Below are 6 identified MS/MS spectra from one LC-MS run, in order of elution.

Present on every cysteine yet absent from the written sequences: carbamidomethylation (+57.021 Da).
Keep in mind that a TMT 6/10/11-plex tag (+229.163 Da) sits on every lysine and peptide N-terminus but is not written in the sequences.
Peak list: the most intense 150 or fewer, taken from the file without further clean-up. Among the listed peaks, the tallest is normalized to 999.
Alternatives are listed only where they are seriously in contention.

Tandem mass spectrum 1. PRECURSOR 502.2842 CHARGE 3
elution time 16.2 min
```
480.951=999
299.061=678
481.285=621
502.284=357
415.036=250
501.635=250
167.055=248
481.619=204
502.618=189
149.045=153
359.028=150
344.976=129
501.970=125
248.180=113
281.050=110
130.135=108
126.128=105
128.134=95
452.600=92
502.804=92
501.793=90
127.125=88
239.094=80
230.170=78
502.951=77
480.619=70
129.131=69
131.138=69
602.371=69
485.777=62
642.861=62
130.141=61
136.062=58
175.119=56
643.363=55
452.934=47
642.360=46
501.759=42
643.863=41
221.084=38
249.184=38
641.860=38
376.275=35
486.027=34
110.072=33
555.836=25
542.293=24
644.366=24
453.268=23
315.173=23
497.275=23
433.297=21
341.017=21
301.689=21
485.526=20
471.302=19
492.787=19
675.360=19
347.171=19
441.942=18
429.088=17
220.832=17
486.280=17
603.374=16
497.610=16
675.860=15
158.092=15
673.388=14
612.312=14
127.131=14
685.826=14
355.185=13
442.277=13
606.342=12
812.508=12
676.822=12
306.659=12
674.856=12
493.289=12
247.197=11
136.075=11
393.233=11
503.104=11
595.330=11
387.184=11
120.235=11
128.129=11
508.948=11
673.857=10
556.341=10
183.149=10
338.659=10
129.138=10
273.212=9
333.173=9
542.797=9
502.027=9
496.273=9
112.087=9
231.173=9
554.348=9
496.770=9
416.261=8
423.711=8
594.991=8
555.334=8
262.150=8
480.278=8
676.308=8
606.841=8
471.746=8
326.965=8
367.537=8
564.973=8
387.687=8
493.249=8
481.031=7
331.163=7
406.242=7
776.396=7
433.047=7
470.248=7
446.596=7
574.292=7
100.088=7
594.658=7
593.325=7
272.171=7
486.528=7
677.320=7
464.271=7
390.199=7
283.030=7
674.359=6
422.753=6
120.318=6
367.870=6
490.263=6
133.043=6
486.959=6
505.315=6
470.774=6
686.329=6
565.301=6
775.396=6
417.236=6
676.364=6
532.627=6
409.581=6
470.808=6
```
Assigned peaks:
376.275: y(1)
505.315: y(2)
602.371: y(3)
301.689: y(3)++
812.508: y(5)
390.199: b(1)
347.171: b(3)++
676.308: b(3)-NH3
338.659: b(3)-NH3++
387.184: b(4)-NH3++
480.951: prec-CH4SO+++
502.284: prec+++
112.087: immonium R-NH3
133.043: immonium C(cam)
230.170: cleaved tag
126.128: reporter ion
127.125: reporter ion
127.131: reporter ion
128.129: reporter ion
128.134: reporter ion
129.131: reporter ion
129.138: reporter ion
130.135: reporter ion
130.141: reporter ion
131.138: reporter ion
231.173: cleaved tag 13C
387.687: b(4)-NH3++ 13C
481.285: prec-CH4SO+++ 13C
481.619: prec-CH4SO+++ 13C2
502.618: prec+++ 13C
502.951: prec+++ 13C2
603.374: y(3) 13C
Top hit: CM(+15.99)RPLPEK
Confidence: strong, 85%

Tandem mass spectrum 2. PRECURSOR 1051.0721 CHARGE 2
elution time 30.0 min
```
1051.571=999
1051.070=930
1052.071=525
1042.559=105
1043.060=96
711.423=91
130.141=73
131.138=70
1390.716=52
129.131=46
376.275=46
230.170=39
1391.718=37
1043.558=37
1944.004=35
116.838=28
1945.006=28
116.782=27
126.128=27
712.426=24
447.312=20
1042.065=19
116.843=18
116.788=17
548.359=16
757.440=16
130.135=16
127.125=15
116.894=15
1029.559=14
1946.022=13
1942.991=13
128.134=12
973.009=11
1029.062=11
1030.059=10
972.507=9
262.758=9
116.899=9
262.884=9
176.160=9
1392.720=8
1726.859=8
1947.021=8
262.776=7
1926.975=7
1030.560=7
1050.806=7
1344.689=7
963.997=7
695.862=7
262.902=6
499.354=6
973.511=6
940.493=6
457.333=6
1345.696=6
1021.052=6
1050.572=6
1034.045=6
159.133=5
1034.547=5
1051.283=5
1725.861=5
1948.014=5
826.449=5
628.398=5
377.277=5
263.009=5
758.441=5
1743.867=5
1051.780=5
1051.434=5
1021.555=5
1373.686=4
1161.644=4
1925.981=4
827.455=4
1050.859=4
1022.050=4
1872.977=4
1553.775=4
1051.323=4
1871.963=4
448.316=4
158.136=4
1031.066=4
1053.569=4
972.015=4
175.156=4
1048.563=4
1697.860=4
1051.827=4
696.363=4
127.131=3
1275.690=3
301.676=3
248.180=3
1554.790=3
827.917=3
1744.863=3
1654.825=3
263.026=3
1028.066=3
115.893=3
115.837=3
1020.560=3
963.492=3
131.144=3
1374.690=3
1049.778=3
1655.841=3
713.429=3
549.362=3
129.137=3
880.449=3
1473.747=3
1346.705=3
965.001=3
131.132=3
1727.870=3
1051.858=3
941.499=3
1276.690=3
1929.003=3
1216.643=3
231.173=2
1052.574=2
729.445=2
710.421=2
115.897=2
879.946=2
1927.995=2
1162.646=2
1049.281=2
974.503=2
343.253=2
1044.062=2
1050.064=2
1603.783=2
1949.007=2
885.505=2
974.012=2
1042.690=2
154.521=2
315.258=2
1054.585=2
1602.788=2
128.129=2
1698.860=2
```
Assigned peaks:
376.275: y(1)
447.312: y(2)
548.359: y(3)
711.423: y(4)
826.449: y(5)
940.493: y(6)
1053.569: y(7)
1216.643: y(8)
1344.689: y(9)
1473.747: y(10)
1602.788: y(11)
879.946: y(12)++
343.253: b(1)
499.354: b(2)
628.398: b(3)
757.440: b(4)
885.505: b(5)
1048.563: b(6)
1161.644: b(7)
1275.690: b(8)
1390.716: b(9)
695.862: b(9)++
1553.775: b(10)
1654.825: b(11)
827.917: b(11)++
1725.861: b(12)
1373.686: b(9)-NH3
315.258: a(1)
729.445: a(4)
1020.560: a(6)
1697.860: a(12)
1042.065: prec-H2O++
1042.559: prec-NH3++
1051.070: prec++
230.170: cleaved tag
126.128: reporter ion
127.125: reporter ion
127.131: reporter ion
128.129: reporter ion
128.134: reporter ion
129.131: reporter ion
129.137: reporter ion
130.135: reporter ion
130.141: reporter ion
131.132: reporter ion
131.138: reporter ion
131.144: reporter ion
231.173: cleaved tag 13C
377.277: y(1) 13C
448.316: y(2) 13C
549.362: y(3) 13C
696.363: b(9)++ 13C
712.426: y(4) 13C
713.429: y(4) 13C2
758.441: b(4) 13C
827.455: y(5) 13C
880.449: y(12)++ 13C
941.499: y(6) 13C
1043.060: prec-NH3++ 13C
1043.558: prec-NH3++ 13C2
1044.062: prec-NH3++ 13C3
1162.646: b(7) 13C
1276.690: b(8) 13C
1345.696: y(9) 13C
1346.705: y(9) 13C2
1374.690: b(9)-NH3 13C
1391.718: b(9) 13C
1392.720: b(9) 13C2
1554.790: b(10) 13C
1603.783: y(11) 13C
1655.841: b(11) 13C
1698.860: a(12) 13C
1726.859: b(12) 13C
1727.870: b(12) 13C2
Top hit: LREEQYLNDYTAK
Confidence: very strong, 99%

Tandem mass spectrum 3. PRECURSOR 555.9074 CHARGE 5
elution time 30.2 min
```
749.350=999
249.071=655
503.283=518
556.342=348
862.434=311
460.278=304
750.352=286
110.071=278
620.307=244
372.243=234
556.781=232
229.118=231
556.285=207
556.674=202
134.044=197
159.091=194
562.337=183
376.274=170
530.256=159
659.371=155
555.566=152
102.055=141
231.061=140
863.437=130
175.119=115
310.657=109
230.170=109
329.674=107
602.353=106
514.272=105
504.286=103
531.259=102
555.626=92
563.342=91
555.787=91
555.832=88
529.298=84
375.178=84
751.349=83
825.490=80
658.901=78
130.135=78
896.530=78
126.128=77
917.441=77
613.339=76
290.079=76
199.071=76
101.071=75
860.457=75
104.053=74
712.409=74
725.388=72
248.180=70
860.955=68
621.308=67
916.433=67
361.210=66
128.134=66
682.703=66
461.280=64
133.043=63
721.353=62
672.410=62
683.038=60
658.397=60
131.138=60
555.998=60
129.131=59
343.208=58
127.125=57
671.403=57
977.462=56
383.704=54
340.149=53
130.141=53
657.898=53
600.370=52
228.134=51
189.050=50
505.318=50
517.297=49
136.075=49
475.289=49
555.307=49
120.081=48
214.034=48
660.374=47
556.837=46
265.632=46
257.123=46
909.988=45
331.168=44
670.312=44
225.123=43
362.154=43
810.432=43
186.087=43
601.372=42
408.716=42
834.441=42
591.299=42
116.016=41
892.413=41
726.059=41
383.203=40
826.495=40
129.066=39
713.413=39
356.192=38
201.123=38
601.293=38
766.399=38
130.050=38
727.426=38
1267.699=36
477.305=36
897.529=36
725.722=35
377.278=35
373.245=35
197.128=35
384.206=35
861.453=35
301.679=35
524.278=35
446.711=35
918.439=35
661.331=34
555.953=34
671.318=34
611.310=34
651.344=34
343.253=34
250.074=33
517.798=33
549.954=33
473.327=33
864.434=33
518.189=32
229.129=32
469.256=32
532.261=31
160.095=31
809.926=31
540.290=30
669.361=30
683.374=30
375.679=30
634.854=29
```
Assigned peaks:
175.119: y(1)
343.208: y(3)
229.129: y(4)++
514.272: y(5)
613.339: y(6)
712.409: y(7)
825.490: y(8)
896.530: y(9)
517.297: y(10)++
1267.699: y(12)
809.926: y(15)++
540.290: y(15)+++
860.457: y(16)++
909.988: y(17)++
682.703: y(20)+++
725.388: y(22)+++
372.243: b(2)
503.283: b(3)
602.353: b(4)
659.371: b(5)
475.289: a(3)
186.087: int. GAG
228.134: int. VGA
257.123: int. GAGA
104.053: immonium M
110.071: immonium H
230.170: cleaved tag
126.128: reporter ion
127.125: reporter ion
128.134: reporter ion
129.131: reporter ion
130.135: reporter ion
130.141: reporter ion
131.138: reporter ion
373.245: b(2) 13C
504.286: b(3) 13C
517.798: y(10)++ 13C
660.374: b(5) 13C
683.038: y(20)+++ 13C
683.374: y(20)+++ 13C2
713.413: y(7) 13C
725.722: y(22)+++ 13C
726.059: y(22)+++ 13C2
810.432: y(15)++ 13C
826.495: y(8) 13C
860.955: y(16)++ 13C
861.453: y(16)++ 13C2
897.529: y(9) 13C
Top hit: AAMVGAGAVVTHDVPHHAIVVGNPAR
Confidence: very strong, 99%

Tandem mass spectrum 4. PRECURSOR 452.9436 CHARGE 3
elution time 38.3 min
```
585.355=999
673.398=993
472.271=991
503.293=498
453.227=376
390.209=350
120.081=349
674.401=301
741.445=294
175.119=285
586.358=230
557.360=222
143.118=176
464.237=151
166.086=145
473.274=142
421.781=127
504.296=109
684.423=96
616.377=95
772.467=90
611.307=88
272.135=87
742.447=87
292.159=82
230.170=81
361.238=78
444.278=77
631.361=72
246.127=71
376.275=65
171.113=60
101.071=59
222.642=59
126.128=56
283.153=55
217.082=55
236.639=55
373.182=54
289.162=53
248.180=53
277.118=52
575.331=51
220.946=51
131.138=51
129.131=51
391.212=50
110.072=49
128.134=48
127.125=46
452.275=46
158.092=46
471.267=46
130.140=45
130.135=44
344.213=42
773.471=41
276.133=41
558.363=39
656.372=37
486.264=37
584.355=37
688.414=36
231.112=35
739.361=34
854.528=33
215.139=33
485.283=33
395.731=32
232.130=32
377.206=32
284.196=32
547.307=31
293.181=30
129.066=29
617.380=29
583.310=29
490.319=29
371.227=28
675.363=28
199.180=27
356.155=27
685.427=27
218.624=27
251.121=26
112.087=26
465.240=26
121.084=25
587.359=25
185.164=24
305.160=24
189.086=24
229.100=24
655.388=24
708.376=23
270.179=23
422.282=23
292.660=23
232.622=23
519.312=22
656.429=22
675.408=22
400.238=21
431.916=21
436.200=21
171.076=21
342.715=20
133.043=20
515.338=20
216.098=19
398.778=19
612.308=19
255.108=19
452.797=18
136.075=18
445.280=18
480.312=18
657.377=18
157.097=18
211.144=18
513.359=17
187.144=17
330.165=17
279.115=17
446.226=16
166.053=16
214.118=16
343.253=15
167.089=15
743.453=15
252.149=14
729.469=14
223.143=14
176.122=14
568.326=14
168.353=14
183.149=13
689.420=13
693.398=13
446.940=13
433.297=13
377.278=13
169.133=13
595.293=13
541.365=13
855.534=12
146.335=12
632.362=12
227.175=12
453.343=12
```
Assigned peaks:
175.119: y(1)
289.162: y(2)
390.209: y(3)
503.293: y(4)
252.149: y(4)++
616.377: y(5)
673.398: y(6)
772.467: y(7)
344.213: b(2)
472.271: b(3)
585.355: b(4)
684.423: b(5)
741.445: b(6)
854.528: b(7)
158.092: y(1)-NH3
272.135: y(2)-NH3
373.182: y(3)-NH3
485.283: y(4)-H2O
486.264: y(4)-NH3
655.388: y(6)-H2O
656.372: y(6)-NH3
568.326: b(4)-NH3
444.278: a(3)
557.360: a(4)
656.429: a(5)
446.940: prec-H2O+++
143.118: int. GI-CO
157.097: int. VG
171.113: int. GI
187.144: int. LT-CO
199.180: int. IL-CO
215.139: int. LT
216.098: int. TN
227.175: int. IL
270.179: int. LVG
284.196: int. GIL
101.071: immonium Q
112.087: immonium R-NH3
230.170: cleaved tag
126.128: reporter ion
127.125: reporter ion
128.134: reporter ion
129.131: reporter ion
130.135: reporter ion
130.140: reporter ion
131.138: reporter ion
176.122: y(1) 13C
391.212: y(3) 13C
445.280: a(3) 13C
473.274: b(3) 13C
504.296: y(4) 13C
558.363: a(4) 13C
586.358: b(4) 13C
587.359: b(4) 13C2
617.380: y(5) 13C
657.377: y(6)-NH3 13C
674.401: y(6) 13C
675.408: y(6) 13C2
685.427: b(5) 13C
742.447: b(6) 13C
743.453: b(6) 13C2
773.471: y(7) 13C
855.534: b(7) 13C
Top hit: GGQLVGILTNR
Confidence: very strong, 99%

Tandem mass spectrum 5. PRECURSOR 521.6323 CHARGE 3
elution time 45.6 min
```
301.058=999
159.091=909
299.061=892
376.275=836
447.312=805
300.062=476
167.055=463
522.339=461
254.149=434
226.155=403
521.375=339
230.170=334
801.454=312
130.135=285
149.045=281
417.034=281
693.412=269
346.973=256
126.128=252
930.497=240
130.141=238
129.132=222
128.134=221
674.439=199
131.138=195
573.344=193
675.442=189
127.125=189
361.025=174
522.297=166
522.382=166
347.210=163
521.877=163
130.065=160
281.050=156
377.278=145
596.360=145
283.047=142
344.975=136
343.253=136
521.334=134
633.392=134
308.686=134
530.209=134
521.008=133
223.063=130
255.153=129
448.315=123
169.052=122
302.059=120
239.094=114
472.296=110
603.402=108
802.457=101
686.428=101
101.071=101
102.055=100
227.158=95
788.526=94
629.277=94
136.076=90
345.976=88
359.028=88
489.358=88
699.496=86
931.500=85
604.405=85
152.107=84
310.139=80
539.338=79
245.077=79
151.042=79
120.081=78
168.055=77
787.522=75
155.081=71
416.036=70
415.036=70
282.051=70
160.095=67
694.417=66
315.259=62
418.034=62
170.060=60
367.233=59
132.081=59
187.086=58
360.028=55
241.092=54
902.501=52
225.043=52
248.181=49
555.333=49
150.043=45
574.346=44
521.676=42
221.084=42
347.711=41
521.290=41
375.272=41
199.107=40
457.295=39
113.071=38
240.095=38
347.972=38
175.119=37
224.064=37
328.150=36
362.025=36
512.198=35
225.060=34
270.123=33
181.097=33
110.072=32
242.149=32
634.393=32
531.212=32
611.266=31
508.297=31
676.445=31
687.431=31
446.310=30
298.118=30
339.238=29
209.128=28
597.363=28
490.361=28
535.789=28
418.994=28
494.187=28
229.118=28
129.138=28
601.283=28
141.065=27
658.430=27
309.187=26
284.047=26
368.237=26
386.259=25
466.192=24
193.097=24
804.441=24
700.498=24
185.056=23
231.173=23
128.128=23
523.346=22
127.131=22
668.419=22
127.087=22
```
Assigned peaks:
376.275: y(1)
447.312: y(2)
633.392: y(3)
343.253: b(1)
472.296: b(2)
573.344: b(3)
686.428: b(4)
801.454: b(5)
930.497: b(6)
308.686: y(3)-NH3++
555.333: b(3)-H2O
668.419: b(4)-H2O
315.259: a(1)
658.430: a(4)
902.501: a(6)
102.055: immonium E
159.091: immonium W
230.170: cleaved tag
126.128: reporter ion
127.125: reporter ion
127.131: reporter ion
128.128: reporter ion
128.134: reporter ion
129.132: reporter ion
129.138: reporter ion
130.135: reporter ion
130.141: reporter ion
131.138: reporter ion
160.095: immonium W 13C
231.173: cleaved tag 13C
309.187: y(3)-NH3++ 13C
377.278: y(1) 13C
448.315: y(2) 13C
574.346: b(3) 13C
634.393: y(3) 13C
687.431: b(4) 13C
802.457: b(5) 13C
931.500: b(6) 13C
Top hit: LETLDEWAK
Confidence: very strong, 99%

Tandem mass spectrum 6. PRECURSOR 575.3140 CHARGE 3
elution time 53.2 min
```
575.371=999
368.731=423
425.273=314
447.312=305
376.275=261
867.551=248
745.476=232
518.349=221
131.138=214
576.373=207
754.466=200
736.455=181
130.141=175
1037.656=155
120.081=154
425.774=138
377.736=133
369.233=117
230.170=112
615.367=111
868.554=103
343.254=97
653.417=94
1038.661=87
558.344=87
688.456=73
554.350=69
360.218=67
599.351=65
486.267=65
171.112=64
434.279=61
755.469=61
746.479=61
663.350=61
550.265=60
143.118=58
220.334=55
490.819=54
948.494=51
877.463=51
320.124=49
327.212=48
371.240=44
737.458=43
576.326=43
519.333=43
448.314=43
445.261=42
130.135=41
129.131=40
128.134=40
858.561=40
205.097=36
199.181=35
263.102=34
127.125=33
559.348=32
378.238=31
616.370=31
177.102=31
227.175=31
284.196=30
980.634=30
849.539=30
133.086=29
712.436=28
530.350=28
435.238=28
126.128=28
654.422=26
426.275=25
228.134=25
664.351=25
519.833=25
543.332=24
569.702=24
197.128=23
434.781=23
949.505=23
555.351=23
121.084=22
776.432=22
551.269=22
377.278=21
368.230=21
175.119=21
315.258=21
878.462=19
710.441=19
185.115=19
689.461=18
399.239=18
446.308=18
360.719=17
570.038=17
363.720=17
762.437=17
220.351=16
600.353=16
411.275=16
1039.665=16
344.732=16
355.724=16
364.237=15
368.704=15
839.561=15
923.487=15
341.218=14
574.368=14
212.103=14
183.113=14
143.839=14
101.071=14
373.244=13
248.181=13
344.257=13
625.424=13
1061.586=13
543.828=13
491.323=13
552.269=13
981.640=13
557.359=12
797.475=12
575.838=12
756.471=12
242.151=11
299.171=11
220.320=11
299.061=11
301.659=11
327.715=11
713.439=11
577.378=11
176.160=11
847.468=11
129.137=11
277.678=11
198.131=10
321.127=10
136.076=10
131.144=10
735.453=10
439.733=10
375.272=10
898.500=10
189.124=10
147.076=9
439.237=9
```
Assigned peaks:
175.119: y(1)
435.238: y(3)
550.265: y(4)
663.350: y(5)
776.432: y(6)
847.468: y(7)
445.261: b(3)
558.344: b(4)
615.367: b(5)
762.437: b(6)
877.463: b(7)
948.494: b(8)
1061.586: b(9)
371.240: y(3)-CH4SO
486.267: y(4)-CH4SO
599.351: y(5)-CH4SO
712.436: y(6)-CH4SO
898.500: y(8)-CH4SO
530.350: a(4)
120.081: immonium F
230.170: cleaved tag
126.128: reporter ion
127.125: reporter ion
128.134: reporter ion
129.131: reporter ion
129.137: reporter ion
130.135: reporter ion
130.141: reporter ion
131.138: reporter ion
131.144: reporter ion
121.084: immonium F 13C
551.269: y(4) 13C
552.269: y(4) 13C2
559.348: b(4) 13C
600.353: y(5)-CH4SO 13C
616.370: b(5) 13C
664.351: y(5) 13C
713.439: y(6)-CH4SO 13C
878.462: b(7) 13C
949.505: b(8) 13C
Top hit: SAGIGFDALLDIM(+15.99)R
Confidence: strong, 90%

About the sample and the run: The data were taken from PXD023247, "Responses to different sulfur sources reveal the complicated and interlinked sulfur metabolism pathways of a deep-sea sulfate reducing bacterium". The biological material was derived from Oceanidesulfovibrio marinus. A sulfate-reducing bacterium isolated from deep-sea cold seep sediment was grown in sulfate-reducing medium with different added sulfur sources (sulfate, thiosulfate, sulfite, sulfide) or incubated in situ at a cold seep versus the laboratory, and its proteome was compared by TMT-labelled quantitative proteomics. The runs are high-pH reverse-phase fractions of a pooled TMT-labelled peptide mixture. Recorded for this sample: run type: fraction series; strain: CS1; material: cells. The digesting enzyme was trypsin. MS instrument: Q Exactive Plus | fragmentation: HCD.